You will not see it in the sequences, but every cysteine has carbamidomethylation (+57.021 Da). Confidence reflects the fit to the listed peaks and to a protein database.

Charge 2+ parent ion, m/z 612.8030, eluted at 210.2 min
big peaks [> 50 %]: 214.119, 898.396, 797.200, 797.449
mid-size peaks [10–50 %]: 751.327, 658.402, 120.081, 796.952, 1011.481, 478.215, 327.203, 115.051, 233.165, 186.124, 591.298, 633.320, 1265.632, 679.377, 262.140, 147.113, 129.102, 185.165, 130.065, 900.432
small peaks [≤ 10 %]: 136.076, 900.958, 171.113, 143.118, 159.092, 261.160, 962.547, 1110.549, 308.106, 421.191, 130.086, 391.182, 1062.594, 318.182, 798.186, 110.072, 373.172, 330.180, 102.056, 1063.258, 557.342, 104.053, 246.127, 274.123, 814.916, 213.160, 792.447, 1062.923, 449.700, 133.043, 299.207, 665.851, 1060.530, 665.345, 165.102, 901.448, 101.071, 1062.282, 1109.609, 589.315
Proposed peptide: [Carbamyl]-AVLFCLSEDK (99%)
Mods: carbamylation on the N-terminus; Formula: C53H85N13O18S; Calculated monoisotopic mass: 1223.5856 Da; Error: +4.8 ppm; Explained intensity: 58%; Bond coverage: 9 of 9; Protein's organism: Homo sapiens; Neutral mass: 1223.591 Da
Annotated peaks: 147.113 is y1, 262.140 is y2, 391.182 is y3, 478.215 is y4, 591.298 is y5, 751.327 is y6, 898.396 is y7, 449.700 is y7²⁺, 1011.481 is y8, 1110.549 is y9, 115.051 is b1, 214.119 is b2, 327.203 is b3, 129.102 is y1-H2O, 130.086 is y1-NH3, 373.172 is y3-H2O, 186.124 is a2, 299.207 is a3, 185.165 is internal VL-CO, 213.160 is internal VL, 233.165 is internal LF-CO, 246.127 is internal CL-CO, 261.160 is internal LF, 274.123 is internal CL, 308.106 is internal FC, 421.191 is internal LFC, 102.056 is immonium E, 120.081 is immonium F, 133.043 is immonium C(cam)

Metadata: The sample analysed here came from Homo sapiens. Sample conditions: material: cell line; strain: TOV112DR. For digestion, trypsin was used. The fragments were produced by HCD.